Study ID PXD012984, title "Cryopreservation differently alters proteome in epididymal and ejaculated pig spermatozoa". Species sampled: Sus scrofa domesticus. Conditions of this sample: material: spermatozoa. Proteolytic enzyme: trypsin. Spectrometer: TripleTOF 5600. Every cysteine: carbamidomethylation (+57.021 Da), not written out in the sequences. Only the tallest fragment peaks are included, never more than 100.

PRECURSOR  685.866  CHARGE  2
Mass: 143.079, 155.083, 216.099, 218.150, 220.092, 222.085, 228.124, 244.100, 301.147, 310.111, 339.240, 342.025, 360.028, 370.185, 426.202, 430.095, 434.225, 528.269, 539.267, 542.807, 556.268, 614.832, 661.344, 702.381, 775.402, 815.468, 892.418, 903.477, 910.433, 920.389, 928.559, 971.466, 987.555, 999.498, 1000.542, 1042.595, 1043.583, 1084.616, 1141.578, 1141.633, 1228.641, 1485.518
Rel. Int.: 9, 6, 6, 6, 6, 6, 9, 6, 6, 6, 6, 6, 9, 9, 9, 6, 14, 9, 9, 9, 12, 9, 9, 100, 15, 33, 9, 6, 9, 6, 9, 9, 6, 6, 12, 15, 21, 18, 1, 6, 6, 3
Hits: {"AASGPLVNNISEAK": "near certain, 99%"}
Monoisotopic mass: 1369.7201 Da
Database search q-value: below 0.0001
Fragment ions: 218.150 (y2), 434.225 (y4), 661.344 (y6), 775.402 (y7), 987.555 (y9), 1084.616 (y10), 542.807 (y10++), 1141.633 (y11), 1228.641 (y12), 614.832 (y12++), 143.079 (b2), 216.099 (int(ASG))